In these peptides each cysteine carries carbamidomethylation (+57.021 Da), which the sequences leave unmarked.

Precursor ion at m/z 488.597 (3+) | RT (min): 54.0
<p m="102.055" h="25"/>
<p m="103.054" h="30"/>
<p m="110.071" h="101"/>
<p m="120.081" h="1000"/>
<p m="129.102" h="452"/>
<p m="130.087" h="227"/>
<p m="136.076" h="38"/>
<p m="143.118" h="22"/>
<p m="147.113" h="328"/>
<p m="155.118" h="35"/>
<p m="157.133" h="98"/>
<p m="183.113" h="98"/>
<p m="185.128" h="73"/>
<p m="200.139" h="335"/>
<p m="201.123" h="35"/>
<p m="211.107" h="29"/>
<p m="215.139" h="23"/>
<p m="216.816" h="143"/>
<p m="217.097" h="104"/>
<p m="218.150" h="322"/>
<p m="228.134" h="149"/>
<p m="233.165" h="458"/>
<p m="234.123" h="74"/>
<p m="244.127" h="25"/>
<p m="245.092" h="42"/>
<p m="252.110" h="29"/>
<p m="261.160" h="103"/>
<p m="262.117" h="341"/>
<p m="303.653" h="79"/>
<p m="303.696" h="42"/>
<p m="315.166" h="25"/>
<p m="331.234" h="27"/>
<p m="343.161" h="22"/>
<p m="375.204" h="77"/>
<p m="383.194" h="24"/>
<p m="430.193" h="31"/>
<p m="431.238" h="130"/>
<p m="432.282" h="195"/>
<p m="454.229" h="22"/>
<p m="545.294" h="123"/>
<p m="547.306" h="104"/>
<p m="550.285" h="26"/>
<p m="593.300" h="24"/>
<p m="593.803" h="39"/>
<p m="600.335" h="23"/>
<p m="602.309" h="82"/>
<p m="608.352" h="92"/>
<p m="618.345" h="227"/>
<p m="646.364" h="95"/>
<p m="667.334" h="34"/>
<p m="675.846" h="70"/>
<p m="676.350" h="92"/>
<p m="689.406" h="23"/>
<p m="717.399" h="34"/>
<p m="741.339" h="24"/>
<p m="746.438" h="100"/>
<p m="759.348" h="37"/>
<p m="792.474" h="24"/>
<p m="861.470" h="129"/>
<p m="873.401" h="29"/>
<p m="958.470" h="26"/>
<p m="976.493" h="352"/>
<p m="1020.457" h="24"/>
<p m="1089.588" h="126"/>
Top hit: IFNLDDKADTLAK (firm, 99%)
Mods: none
Chemical formula: C65H106N16O22
Monoisotopic mass: 1462.7668 Da
Backbone bonds with an ion: 12 of 12
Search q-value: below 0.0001
Source protein: ABC transporter ATP-binding protein (IGS65_000435, A0AAX1K376)
Position in protein: 138-150
Species: Streptococcus mutans
Measured neutral mass: 1462.769 Da
Fragment matches: imm. F at 120.081, y1-H2O at 129.102, y1-NH3 at 130.087, y1 at 147.113, int. LA-CO at 157.133, int. LA at 185.128, y2-H2O at 200.139, y2-NH3 at 201.123, int. TL at 215.139, y2 at 218.150, int. NL at 228.134, a2 at 233.165, int. FN-CO at 234.123, int. DK at 244.127, b2 at 261.160, int. FN at 262.117, int. DKA at 315.166, y3 at 331.234, int. NLD at 343.161, b3 at 375.204, int. DDKA at 430.193, y8^2 at 431.238, y4 at 432.282, y10^2 at 545.294, y5 at 547.306, y11-H2O^2 at 593.300, y11-NH3^2 at 593.803, y6-H2O at 600.335, y11^2 at 602.309, y6 at 618.345, y12-NH3^2 at 667.334, y12^2 at 675.846, y12^2 iso1 at 676.350, y7 at 746.438, y8 at 861.470, y9-H2O at 958.470, y9 at 976.493, y10 at 1089.588

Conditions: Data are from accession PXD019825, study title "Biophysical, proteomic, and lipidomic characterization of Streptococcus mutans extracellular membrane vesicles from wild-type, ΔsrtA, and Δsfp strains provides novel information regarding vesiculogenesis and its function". The origin of the sample is Streptococcus mutans serotype C. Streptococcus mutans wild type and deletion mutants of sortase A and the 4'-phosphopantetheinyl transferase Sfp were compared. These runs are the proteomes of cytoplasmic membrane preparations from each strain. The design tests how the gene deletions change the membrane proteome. The peptides result from digestion with trypsin. The peptides were measured on Q Exactive HF.